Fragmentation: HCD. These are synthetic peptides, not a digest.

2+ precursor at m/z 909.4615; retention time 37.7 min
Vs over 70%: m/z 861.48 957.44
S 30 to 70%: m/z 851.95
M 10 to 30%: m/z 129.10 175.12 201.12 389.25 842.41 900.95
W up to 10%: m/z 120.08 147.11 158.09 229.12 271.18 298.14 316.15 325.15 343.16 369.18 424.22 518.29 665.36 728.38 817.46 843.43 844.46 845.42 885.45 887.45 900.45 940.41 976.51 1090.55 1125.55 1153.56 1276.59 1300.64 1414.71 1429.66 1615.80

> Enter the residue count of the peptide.
It contains 16 residues.

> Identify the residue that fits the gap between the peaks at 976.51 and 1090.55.
The gap is 114.04, which matches asparagine (N), residue mass 114.04.

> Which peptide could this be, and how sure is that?
DLSAANRNDPVFETLR (0.99)

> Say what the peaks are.
y1 +R (175.12), y3 +TL (389.25), y4 +E (518.29), y5 +F (665.36), y7 +PV (861.48), y8 +D (976.51), y9 +N (1090.55), y15²⁺ (851.95), b2 +DL (229.12), b3 +S (316.15), b7 (728.38), b8 +N (842.41), b9 +D (957.44), b11 +PV (1153.56), b12 +F (1300.64), b13 +E (1429.66), y1-NH3 (158.09), y2-NH3 (271.18), y7-NH3 (844.46), y12-NH3 (1414.71), y15-NH3²⁺ (843.43), b3-H2O (298.14), b4-H2O (369.18), b9-NH3 (940.41), a2 (201.12), parent-H2O²⁺ (900.45), parent-NH3²⁺ (900.95), imm F (120.08)

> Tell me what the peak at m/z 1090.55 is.
Ion y9 is the peak at m/z 1090.55: the last 9 residues (NDPVFETLR), charge 1+.